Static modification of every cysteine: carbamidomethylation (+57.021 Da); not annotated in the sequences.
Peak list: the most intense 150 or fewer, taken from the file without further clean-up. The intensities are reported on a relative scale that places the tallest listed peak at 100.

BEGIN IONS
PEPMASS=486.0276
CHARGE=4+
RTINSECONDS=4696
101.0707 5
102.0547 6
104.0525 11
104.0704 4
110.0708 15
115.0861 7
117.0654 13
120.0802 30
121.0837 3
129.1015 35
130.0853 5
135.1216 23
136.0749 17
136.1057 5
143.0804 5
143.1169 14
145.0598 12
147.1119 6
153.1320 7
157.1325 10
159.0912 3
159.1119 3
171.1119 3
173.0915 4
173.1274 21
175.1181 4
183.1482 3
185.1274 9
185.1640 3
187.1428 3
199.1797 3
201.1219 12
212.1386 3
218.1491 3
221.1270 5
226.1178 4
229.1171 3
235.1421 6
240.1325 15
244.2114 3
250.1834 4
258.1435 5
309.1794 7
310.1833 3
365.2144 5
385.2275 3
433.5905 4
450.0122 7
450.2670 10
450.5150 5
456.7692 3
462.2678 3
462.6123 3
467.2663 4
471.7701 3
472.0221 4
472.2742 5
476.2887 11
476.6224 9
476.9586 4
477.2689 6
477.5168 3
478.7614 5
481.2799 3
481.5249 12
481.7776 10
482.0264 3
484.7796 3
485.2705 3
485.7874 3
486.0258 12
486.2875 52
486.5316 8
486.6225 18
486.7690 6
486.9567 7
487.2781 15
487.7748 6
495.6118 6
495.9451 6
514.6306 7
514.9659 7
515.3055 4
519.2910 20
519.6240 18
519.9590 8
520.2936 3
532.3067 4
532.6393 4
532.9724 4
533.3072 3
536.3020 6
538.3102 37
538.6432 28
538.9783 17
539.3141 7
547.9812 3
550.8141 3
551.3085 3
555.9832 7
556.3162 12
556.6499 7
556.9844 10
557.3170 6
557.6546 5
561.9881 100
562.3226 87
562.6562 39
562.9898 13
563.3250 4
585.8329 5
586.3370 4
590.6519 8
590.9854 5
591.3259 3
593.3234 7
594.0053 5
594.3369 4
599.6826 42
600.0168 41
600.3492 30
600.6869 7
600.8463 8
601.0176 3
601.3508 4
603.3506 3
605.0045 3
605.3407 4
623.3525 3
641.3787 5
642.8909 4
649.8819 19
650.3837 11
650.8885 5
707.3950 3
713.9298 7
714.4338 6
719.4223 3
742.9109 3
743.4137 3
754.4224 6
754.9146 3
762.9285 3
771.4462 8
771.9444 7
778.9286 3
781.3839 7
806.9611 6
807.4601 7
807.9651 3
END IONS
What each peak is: 147.1119 [y1 +K]; 550.8141 [y9(2+)]; 649.8819 [y11(2+) +VV]; 433.5905 [y11(3+)]; 713.9298 [y12(2+) +K]; 476.2887 [y12(3+)]; 771.4462 [y13(2+) +D]; 514.6306 [y13(3+)]; 806.9611 [y14(2+) +A]; 538.3102 [y14(3+)]; 561.9881 [y15(3+) +A]; 599.6826 [y16(3+) +L]; 450.0122 [y16(4+)]; 471.7701 [y17(4+) +S]; 145.0598 [b2 +GS]; 258.1435 [b3 +L]; 762.9285 [b14(2+)]; 129.1015 [y1-18]; 130.0853 [y1-17]; 240.1325 [b3-18]; 117.0654 [a2]; 481.5249 [precursor-18(4+)]; 486.0258 [precursor(4+)]; 102.0547 [imm(E)]; 450.2670 [y16(4+)+i]; 450.5150 [y16(4+)+2i]; 472.0221 [y17(4+)+i]; 472.2742 [y17(4+)+2i]; 476.6224 [y12(3+)+i]; 476.9586 [y12(3+)+2i]; 481.7776 [precursor-18(4+)+i]; 482.0264 [precursor-18(4+)+2i]; 514.9659 [y13(3+)+i]; 538.6432 [y14(3+)+i]; 538.9783 [y14(3+)+2i]; 539.3141 [y14(3+)+3i]; 562.3226 [y15(3+)+i]; 562.6562 [y15(3+)+2i]; 562.9898 [y15(3+)+3i]; 600.0168 [y16(3+)+i]; 600.3492 [y16(3+)+2i]; 600.6869 [y16(3+)+3i]; 650.3837 [y11(2+)+i]; 650.8885 [y11(2+)+2i]; 714.4338 [y12(2+)+i]; 771.9444 [y13(2+)+i]; 807.4601 [y14(2+)+i]; 807.9651 [y14(2+)+2i]
Proposed sequence: GSLAADKVVEEIRRRGGK, 0.99
PTMs: none
Chemical formula: C81H145N29O26
Error: -5.3 ppm
Share of listed intensity explained: 53%
Bond coverage: 10 of 17
From protein: Peroxisomal multifunctional enzyme type 2 (HSD17B4, P51659)
Protein positions: 51-68
Taxon: Homo sapiens
Neutral mass: 1940.081 Da
Order not shown by the fragments: E10-R14, R15-G17

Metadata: Organism: Homo sapiens. Proteomic profiling of the brain-metastatic breast cancer cell line 231-BR, looking for biomarkers and therapeutic targets of brain metastasis. The runs appear to be fractions or samples (S1-S4) with replicate injections. Proteolysis was carried out with trypsin. Precursor fragmentation: HCD.